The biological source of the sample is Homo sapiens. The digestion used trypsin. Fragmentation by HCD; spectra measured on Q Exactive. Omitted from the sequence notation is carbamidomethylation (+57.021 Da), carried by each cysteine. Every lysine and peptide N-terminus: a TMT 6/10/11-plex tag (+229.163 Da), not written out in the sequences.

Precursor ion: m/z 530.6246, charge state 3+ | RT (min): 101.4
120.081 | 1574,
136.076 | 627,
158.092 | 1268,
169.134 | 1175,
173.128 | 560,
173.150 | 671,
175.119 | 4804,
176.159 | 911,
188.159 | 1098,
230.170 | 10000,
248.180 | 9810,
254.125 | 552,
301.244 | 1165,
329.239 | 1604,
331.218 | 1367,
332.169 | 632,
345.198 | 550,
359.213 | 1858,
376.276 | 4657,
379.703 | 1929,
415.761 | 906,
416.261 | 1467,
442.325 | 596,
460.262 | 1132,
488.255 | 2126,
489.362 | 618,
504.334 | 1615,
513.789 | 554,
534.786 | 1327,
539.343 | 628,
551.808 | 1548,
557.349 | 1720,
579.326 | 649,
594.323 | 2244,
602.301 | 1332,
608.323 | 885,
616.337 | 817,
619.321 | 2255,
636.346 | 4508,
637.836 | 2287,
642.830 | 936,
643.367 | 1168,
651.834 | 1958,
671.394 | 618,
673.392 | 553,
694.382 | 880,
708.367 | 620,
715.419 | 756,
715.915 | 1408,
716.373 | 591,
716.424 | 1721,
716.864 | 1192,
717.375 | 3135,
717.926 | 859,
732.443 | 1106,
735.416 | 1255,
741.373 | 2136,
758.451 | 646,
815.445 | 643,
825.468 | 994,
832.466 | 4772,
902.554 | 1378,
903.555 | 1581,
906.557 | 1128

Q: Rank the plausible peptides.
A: {"EENRPVGGFSLR": "almost certain, 99%"}

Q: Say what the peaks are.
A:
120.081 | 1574 imm. F,
136.076 | 627 unassigned,
158.092 | 1268 y1-NH3,
169.134 | 1175 unassigned,
173.128 | 560 unassigned,
173.150 | 671 unassigned,
175.119 | 4804 y1,
176.159 | 911 unassigned,
188.159 | 1098 unassigned,
230.170 | 10000 tag ion,
248.180 | 9810 unassigned,
254.125 | 552 unassigned,
301.244 | 1165 unassigned,
329.239 | 1604 unassigned,
331.218 | 1367 a1,
332.169 | 632 unassigned,
345.198 | 550 unassigned,
359.213 | 1858 b1,
376.276 | 4657 unassigned,
379.703 | 1929 b4²⁺,
415.761 | 906 unassigned,
416.261 | 1467 unassigned,
442.325 | 596 unassigned,
460.262 | 1132 a2,
488.255 | 2126 b2,
489.362 | 618 unassigned,
504.334 | 1615 unassigned,
513.789 | 554 unassigned,
534.786 | 1327 b8²⁺,
539.343 | 628 unassigned,
551.808 | 1548 y10²⁺,
557.349 | 1720 unassigned,
579.326 | 649 y5,
594.323 | 2244 unassigned,
602.301 | 1332 b3,
608.323 | 885 b9²⁺,
616.337 | 817 y11²⁺,
619.321 | 2255 y6-NH3,
636.346 | 4508 y6,
637.836 | 2287 unassigned,
642.830 | 936 b10-H2O²⁺,
643.367 | 1168 unassigned,
651.834 | 1958 b10²⁺,
671.394 | 618 unassigned,
673.392 | 553 unassigned,
694.382 | 880 unassigned,
708.367 | 620 unassigned,
715.419 | 756 unassigned,
715.915 | 1408 unassigned,
716.373 | 591 unassigned,
716.424 | 1721 unassigned,
716.864 | 1192 unassigned,
717.375 | 3135 unassigned,
717.926 | 859 unassigned,
732.443 | 1106 unassigned,
735.416 | 1255 y7,
741.373 | 2136 b4-NH3,
758.451 | 646 unassigned,
815.445 | 643 y8-NH3,
825.468 | 994 unassigned,
832.466 | 4772 y8,
902.554 | 1378 unassigned,
903.555 | 1581 unassigned,
906.557 | 1128 unassigned

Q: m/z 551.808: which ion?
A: The ion at m/z 551.808 is y10²⁺, corresponding to the last 10 residues (NRPVGGFSLR), charge 2+.